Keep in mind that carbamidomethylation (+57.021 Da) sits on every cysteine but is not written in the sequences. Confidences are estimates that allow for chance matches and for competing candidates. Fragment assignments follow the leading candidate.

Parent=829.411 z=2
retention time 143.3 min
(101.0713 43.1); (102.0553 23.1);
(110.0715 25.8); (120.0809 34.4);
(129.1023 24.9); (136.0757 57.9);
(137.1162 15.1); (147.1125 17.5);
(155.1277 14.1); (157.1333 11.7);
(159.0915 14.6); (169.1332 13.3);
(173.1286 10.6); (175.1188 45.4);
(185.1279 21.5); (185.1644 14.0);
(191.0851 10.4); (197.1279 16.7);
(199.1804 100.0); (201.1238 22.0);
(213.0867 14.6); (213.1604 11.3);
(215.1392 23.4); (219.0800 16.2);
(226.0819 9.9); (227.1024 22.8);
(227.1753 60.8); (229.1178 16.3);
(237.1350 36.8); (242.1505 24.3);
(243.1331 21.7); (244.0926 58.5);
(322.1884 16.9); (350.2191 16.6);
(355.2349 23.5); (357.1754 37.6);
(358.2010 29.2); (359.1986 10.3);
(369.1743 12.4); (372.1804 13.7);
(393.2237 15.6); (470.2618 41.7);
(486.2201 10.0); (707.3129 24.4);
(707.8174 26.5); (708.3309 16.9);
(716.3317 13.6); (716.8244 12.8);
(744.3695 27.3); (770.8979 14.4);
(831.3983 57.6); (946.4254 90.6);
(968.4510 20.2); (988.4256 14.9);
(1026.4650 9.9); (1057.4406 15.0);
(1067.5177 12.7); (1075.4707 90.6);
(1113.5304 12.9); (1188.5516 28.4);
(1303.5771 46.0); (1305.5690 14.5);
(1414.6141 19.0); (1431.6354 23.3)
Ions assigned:
* 175.1188 = y1 +R
* 322.1884 = y2 +F
* 393.2237 = y3 +A
* 744.3695 = y6 +STY
* 831.3983 = y7 +S
* 946.4254 = y8 +N(deam)
* 1075.4707 = y9 +E
* 1188.5516 = y10 +L
* 1303.5771 = y11 +D
* 1431.6354 = y12 +Q
* 227.1753 = b2 +II
* 355.2349 = b3 +Q
* 470.2618 = b4 +D
* 1414.6141 = y12-NH3
* 707.3129 = y12-H2O++
* 707.8174 = y12-NH3++
* 199.1804 = a2
* 201.1238 = int. DL-CO
* 215.1392 = int. LE-CO
* 229.1178 = int. DL
* 242.1505 = int. IQ
* 243.1331 = int. LE
* 244.0926 = int. QD
* 357.1754 = int. IQD
* 486.2201 = int. QDLE
* 101.0713 = imm Q
* 102.0553 = imm E
* 120.0809 = imm F
* 136.0757 = imm Y
Interpretation: IIQDLEN(deam)SSTYAFR (confidence 0.99)
Modifications: deamidation on N7
Formula: C73H112N18O26
Matched intensity: 66%
Bonds covered: 10 of 13
Source protein: E3 ubiquitin-protein ligase TRIM36 (TRIM36, Q9NQ86)
Location: 474-487
Neutral mass: 1656.807 Da
Order taken from the database: S9-Y11

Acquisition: Sample origin: Homo sapiens. The sample: material: prostate tissue (FFPE); method: Super-SILAC spike-in, Q Exactive; extract: whole cell protein extract, FASP, SAX fractionated. The sample was digested using trypsin. The technique used to fragment the peptides was HCD.